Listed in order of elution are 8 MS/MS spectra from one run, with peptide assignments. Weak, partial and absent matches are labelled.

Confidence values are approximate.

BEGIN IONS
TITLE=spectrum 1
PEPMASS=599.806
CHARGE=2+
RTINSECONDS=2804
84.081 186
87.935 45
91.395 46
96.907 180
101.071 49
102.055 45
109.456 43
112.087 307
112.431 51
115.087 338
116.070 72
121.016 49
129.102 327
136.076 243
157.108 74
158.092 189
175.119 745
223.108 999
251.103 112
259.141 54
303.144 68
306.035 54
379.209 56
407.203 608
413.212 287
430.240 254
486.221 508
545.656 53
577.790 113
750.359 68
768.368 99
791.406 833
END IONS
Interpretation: SYRPYTPGTR as its M+1 isotope, probability 0.75; alternatively anything else, probability 0.25
Peaks accounted for: 175.119 -> y1 | 430.240 -> y4 | 791.406 -> y7 | 251.103 -> b2 | 407.203 -> b3 | 768.368 -> b6 | 157.108 -> y1-H2O | 158.092 -> y1-NH3 | 259.141 -> y2-NH3 | 413.212 -> y4-NH3 | 750.359 -> b6-H2O | 223.108 -> a2 | 379.209 -> a3 | 112.087 -> imm(R-NH3) | 136.076 -> imm(Y)

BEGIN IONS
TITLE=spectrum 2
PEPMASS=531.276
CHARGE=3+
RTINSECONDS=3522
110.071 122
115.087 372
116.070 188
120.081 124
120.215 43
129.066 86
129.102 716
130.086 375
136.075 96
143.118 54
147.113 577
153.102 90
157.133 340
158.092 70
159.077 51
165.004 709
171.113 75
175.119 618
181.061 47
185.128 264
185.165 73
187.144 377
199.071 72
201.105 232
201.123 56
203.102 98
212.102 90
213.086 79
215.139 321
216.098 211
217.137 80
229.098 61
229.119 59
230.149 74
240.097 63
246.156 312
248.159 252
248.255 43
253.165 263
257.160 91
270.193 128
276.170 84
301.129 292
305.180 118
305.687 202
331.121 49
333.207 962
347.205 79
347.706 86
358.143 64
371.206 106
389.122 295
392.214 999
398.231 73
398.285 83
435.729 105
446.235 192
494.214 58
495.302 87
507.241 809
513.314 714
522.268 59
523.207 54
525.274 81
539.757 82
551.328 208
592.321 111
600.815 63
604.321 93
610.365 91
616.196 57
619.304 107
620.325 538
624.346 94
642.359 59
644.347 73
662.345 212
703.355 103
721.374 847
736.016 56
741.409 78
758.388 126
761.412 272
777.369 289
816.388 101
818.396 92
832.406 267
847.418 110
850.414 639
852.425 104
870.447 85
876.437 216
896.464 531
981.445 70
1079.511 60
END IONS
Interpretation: LRKDPMETIDSGTK as its M+1 isotope, probability 0.99
Formula: C66H115N19O24S
Peaks accounted for: 147.113 -> y1 | 248.159 -> y2 | 305.180 -> y3 | 392.214 -> y4 | 507.241 -> y5 | 620.325 -> y6 | 721.374 -> y7 | 850.414 -> y8 | 981.445 -> y9 | 539.757 -> y10++ | 270.193 -> b2 | 398.285 -> b3 | 513.314 -> b4 | 257.160 -> b4++ | 610.365 -> b5 | 305.687 -> b5++ | 741.409 -> b6 | 371.206 -> b6++ | 870.447 -> b7 | 435.729 -> b7++ | 129.102 -> y1-H2O | 130.086 -> y1-NH3 | 230.149 -> y2-H2O | 116.070 -> y2-NH3++ | 703.355 -> y7-H2O | 832.406 -> y8-H2O | 253.165 -> b2-NH3 | 495.302 -> b4-H2O | 525.274 -> precursor-NH3+++ | 159.077 -> internal GT | 187.144 -> internal TI-CO | 201.105 -> internal PM-CO | 201.123 -> internal ID-CO | 213.086 -> internal DP | 215.139 -> internal TI | 229.098 -> internal PM | 229.119 -> internal ID | 358.143 -> internal PME

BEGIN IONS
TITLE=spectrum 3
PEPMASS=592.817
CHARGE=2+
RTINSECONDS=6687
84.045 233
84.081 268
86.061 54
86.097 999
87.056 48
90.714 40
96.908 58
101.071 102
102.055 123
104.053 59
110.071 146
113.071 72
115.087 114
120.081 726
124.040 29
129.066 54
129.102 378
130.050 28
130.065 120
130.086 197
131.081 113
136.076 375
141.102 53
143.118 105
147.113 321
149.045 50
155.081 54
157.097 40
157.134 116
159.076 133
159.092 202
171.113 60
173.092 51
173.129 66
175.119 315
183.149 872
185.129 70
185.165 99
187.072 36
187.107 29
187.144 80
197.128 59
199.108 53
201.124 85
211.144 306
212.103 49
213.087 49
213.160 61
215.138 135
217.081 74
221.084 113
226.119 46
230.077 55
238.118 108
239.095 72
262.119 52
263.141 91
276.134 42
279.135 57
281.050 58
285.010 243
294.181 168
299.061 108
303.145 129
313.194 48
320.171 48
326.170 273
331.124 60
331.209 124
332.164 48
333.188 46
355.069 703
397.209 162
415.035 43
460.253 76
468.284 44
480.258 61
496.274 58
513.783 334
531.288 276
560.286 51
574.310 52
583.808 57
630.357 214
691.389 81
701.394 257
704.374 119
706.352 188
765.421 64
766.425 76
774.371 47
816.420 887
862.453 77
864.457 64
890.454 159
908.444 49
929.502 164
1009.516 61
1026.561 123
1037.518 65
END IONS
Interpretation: YRPSLSWFK as its M+1 isotope, probability 0.45; alternatively anything else, probability 0.55
Peaks accounted for: 147.113 -> y1 | 294.181 -> y2 | 480.258 -> y3 | 864.457 -> y7 | 320.171 -> b2 | 704.374 -> b6 | 890.454 -> b7 | 1037.518 -> b8 | 129.102 -> y1-H2O | 130.086 -> y1-NH3 | 303.145 -> b2-NH3 | 862.453 -> a7 | 583.808 -> precursor-NH3++ | 84.081 -> imm(K-NH3) | 86.097 -> imm(L/I) | 120.081 -> imm(F) | 136.076 -> imm(Y) | 159.092 -> imm(W)

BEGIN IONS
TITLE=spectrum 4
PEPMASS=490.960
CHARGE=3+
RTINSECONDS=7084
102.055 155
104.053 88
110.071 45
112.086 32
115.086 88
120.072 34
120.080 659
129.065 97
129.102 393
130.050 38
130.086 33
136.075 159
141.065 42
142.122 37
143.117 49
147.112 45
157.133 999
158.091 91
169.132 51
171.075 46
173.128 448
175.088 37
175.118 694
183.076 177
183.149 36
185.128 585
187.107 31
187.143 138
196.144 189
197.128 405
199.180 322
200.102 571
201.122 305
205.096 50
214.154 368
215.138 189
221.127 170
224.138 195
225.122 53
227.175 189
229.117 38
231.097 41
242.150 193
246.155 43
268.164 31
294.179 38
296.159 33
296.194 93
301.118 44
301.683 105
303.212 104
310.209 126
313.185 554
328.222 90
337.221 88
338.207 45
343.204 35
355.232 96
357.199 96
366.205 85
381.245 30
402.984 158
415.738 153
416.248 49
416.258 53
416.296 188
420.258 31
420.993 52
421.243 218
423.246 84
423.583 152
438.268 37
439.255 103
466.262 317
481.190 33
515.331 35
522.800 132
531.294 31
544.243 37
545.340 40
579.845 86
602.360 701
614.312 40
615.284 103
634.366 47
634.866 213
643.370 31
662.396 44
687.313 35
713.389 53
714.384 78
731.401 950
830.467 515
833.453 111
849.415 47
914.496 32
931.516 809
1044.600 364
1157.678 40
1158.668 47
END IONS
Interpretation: LAQLLTVEGELKR as its M+1 isotope, probability 0.99
Formula: C65H116N18O20
Peaks accounted for: 175.118 -> y1 | 303.212 -> y2 | 416.296 -> y3 | 545.340 -> y4 | 602.360 -> y5 | 301.683 -> y5++ | 731.401 -> y6 | 366.205 -> y6++ | 830.467 -> y7 | 415.738 -> y7++ | 931.516 -> y8 | 466.262 -> y8++ | 1044.600 -> y9 | 522.800 -> y9++ | 1157.678 -> y10 | 643.370 -> y11++ | 185.128 -> b2 | 313.185 -> b3 | 158.091 -> y1-NH3 | 713.389 -> y6-H2O | 357.199 -> y6-H2O++ | 914.496 -> y8-NH3 | 634.366 -> y11-H2O++ | 634.866 -> y11-NH3++ | 296.159 -> b3-NH3 | 157.133 -> a2 | 173.128 -> internal TV-CO | 187.143 -> internal LT-CO | 197.128 -> internal LT-H2O | 199.180 -> internal LL-CO | 200.102 -> internal AQ | 201.122 -> internal TV | 214.154 -> internal QL-CO | 215.138 -> internal LT | 227.175 -> internal LL | 229.117 -> internal VE | 242.150 -> internal QL | 310.209 -> internal LLT-H2O | 328.222 -> internal LLT | 355.232 -> internal QLL | 102.055 -> imm(E) | 112.086 -> imm(R-NH3)

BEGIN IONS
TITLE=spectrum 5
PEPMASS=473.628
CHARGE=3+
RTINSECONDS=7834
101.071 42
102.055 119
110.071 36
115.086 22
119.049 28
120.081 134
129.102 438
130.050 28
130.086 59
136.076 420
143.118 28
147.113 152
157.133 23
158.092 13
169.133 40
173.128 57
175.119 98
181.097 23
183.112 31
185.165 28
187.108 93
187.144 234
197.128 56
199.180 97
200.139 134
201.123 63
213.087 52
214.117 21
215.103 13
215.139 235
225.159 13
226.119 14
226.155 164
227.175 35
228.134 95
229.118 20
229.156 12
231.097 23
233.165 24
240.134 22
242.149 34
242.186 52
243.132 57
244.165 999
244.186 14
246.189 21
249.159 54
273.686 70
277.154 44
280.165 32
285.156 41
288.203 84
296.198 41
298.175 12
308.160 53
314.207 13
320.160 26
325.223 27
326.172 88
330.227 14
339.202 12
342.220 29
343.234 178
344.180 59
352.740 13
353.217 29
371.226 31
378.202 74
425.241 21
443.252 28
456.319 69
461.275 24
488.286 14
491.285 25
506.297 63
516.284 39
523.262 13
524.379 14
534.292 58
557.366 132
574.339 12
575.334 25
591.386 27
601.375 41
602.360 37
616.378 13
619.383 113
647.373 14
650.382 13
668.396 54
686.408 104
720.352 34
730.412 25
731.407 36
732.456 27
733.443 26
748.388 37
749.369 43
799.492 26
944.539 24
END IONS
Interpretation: LKTLYLETIVPK as its M+1 isotope, probability 0.99
Formula: C68H116N14O18
Peaks accounted for: 147.113 -> y1 | 244.165 -> y2 | 557.366 -> y5 | 686.408 -> y6 | 799.492 -> y7 | 242.186 -> b2 | 343.234 -> b3 | 456.319 -> b4 | 619.383 -> b5 | 129.102 -> y1-H2O | 130.086 -> y1-NH3 | 226.155 -> y2-H2O | 668.396 -> y6-H2O | 225.159 -> b2-NH3 | 325.223 -> b3-H2O | 601.375 -> b5-H2O | 602.360 -> b5-NH3 | 944.539 -> b8-H2O | 591.386 -> a5 | 296.198 -> internal TIV-H2O | 314.207 -> internal TIV | 326.172 -> internal LET-H2O | 344.180 -> internal LET | 378.202 -> internal TLY | 443.252 -> internal ETIV | 491.285 -> internal TLYL | 506.297 -> internal KTLY | 102.055 -> imm(E) | 136.076 -> imm(Y)

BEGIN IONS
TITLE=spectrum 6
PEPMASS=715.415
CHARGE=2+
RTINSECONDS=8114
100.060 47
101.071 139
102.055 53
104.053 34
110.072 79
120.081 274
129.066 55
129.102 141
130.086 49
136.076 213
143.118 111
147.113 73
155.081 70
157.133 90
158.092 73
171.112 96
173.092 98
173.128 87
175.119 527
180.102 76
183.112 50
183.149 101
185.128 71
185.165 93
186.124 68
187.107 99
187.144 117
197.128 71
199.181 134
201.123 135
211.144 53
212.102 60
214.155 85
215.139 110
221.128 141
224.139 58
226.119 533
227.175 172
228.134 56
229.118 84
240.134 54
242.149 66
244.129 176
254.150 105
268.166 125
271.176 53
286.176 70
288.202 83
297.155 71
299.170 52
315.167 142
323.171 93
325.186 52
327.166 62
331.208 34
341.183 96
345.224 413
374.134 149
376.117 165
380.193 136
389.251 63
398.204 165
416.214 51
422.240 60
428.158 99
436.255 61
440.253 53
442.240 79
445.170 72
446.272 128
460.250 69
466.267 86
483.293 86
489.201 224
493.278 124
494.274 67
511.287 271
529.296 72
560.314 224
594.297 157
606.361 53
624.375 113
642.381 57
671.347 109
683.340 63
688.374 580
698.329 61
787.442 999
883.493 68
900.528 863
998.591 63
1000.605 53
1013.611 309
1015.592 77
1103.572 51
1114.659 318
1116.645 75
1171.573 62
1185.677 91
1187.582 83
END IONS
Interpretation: GSVATLLVQNGTLR as its M+1 isotope, probability 0.99
Formula: C61H109N19O20
Peaks accounted for: 175.119 -> y1 | 288.202 -> y2 | 389.251 -> y3 | 446.272 -> y4 | 560.314 -> y5 | 688.374 -> y6 | 787.442 -> y7 | 900.528 -> y8 | 1013.611 -> y9 | 1114.659 -> y10 | 244.129 -> b3 | 315.167 -> b4 | 416.214 -> b5 | 529.296 -> b6 | 642.381 -> b7 | 158.092 -> y1-NH3 | 271.176 -> y2-NH3 | 671.347 -> y6-NH3 | 883.493 -> y8-NH3 | 226.119 -> b3-H2O | 297.155 -> b4-H2O | 398.204 -> b5-H2O | 511.287 -> b6-H2O | 624.375 -> b7-H2O | 143.118 -> internal VA-CO | 155.081 -> internal AT-H2O | 171.112 -> internal VA | 173.092 -> internal AT | 187.107 -> internal SV | 187.144 -> internal TL-CO | 197.128 -> internal TL-H2O | 199.181 -> internal LL-CO | 215.139 -> internal TL | 227.175 -> internal LL | 228.134 -> internal VQ | 268.166 -> internal ATL-H2O | 286.176 -> internal ATL | 101.071 -> imm(Q)

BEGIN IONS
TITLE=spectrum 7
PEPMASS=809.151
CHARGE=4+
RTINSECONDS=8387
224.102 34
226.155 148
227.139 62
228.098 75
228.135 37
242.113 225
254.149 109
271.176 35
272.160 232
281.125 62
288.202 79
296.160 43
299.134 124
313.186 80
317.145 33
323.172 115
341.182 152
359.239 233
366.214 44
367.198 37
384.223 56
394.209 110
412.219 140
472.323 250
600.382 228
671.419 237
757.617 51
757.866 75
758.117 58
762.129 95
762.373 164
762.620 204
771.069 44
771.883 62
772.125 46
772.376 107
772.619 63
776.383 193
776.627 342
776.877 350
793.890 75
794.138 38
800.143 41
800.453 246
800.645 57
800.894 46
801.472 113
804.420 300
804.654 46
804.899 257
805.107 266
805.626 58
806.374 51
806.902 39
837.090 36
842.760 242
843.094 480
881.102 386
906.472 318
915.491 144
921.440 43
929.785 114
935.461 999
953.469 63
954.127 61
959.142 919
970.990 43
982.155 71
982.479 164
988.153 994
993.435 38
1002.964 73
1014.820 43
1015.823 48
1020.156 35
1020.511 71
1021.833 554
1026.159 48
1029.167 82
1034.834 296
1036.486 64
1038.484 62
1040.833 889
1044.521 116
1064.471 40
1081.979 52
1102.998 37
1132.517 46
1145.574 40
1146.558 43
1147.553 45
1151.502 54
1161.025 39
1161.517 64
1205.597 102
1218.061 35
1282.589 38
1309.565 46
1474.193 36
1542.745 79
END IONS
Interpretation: LGTSAYDDINRVELRPN[+0.9840]WTEDDAQIAIR as its M+1 isotope, probability 0.45; alternatively LGTSAYDDIN[+0.9840]RVELRPNWTEDDAQIAIR as its M+1 isotope, probability 0.35; alternatively anything else, probability 0.20
Peaks accounted for for the first candidate: 288.202 -> y2 | 359.239 -> y3 | 472.323 -> y4 | 600.382 -> y5 | 671.419 -> y6 | 272.160 -> b3 | 1020.156 -> b27+++ | 271.176 -> y2-NH3 | 254.149 -> b3-H2O | 341.182 -> b4-H2O | 412.219 -> b5-H2O

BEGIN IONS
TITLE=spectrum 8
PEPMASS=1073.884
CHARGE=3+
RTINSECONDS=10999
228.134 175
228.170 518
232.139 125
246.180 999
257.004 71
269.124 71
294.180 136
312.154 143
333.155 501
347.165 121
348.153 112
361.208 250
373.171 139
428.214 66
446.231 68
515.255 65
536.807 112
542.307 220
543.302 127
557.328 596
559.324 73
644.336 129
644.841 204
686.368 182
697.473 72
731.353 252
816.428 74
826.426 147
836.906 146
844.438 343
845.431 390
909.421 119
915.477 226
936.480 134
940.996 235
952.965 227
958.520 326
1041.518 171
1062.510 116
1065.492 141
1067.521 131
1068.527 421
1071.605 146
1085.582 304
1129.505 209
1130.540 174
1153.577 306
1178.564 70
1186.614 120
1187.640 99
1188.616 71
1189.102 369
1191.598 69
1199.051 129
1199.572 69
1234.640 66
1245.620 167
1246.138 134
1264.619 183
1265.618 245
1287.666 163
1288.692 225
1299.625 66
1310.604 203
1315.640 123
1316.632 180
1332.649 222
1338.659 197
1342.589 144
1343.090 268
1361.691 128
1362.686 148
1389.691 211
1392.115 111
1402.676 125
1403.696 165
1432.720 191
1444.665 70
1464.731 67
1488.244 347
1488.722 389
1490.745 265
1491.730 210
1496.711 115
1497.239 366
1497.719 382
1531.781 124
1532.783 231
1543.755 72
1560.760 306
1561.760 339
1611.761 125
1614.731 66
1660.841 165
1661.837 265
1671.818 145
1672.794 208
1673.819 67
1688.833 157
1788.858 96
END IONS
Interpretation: VKSESGE[+14.0157]IAGIFEAVQASDTDLGSKEPVDVK, probability 0.45; alternatively VKSE[+14.0157]SGEIAGIFEAVQASDTDLGSKEPVDVK, probability 0.40; alternatively anything else, probability 0.15
Positional isomers that this scan does not fully resolve.
Peaks accounted for for the first candidate: 246.180 -> y2 | 361.208 -> y3 | 557.328 -> y5 | 686.368 -> y6 | 958.520 -> y9 | 1071.605 -> y10 | 1186.614 -> y11 | 1287.666 -> y12 | 644.336 -> y12++ | 1560.760 -> y15 | 1688.833 -> y16 | 1188.616 -> y23++ | 1496.711 -> y29++ | 228.170 -> b2 | 731.353 -> b7 | 844.438 -> b8 | 915.477 -> b9 | 1085.582 -> b11 | 543.302 -> b11++ | 1361.691 -> b13 | 1432.720 -> b14 | 1531.781 -> b15 | 1543.755 -> y15-NH3 | 1671.818 -> y16-NH3 | 1488.244 -> y29-NH3++ | 826.426 -> b8-H2O | 312.154 -> internal PVD | 348.153 -> internal FEA | 373.171 -> internal DLGS | 428.214 -> internal EAVQ | 1362.686 -> b13 13C | 1561.760 -> y15 13C

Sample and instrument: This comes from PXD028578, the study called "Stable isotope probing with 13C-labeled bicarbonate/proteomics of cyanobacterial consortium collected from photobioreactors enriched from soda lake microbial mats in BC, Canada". Stable isotope probing with 13C-bicarbonate combined with metaproteomics was used to follow carbon transfer from the cyanobacterium Candidatus Phormidium alkaliphilum to heterotrophic members of an alkaliphilic soda-lake consortium. Cultures from a stirred photobioreactor received 2% 13C bicarbonate under a 16:8 h light:dark cycle. Samples were taken initially and at the end of each day and night over two days. Cell pellets lysed in SDT buffer with bead beating and heating; FASP tryptic digestion; nanoLC on 50 cm PepMap C18 column, 260 min gradient, Q Exactive Plus Orbitrap; 13C/12C of peptides by Calis-p. Recorded for this sample: organism: cyanobacterial consortium (Candidatus Phormidium alkaliphilum with heterotrophic bacteria); material: cell pellet; treatment: 13C-bicarbonate (2% 13C); setting: stirred photobioreactor, 16:8 h light:dark. The proteins were cleaved with trypsin. Fragmentation technique: HCD.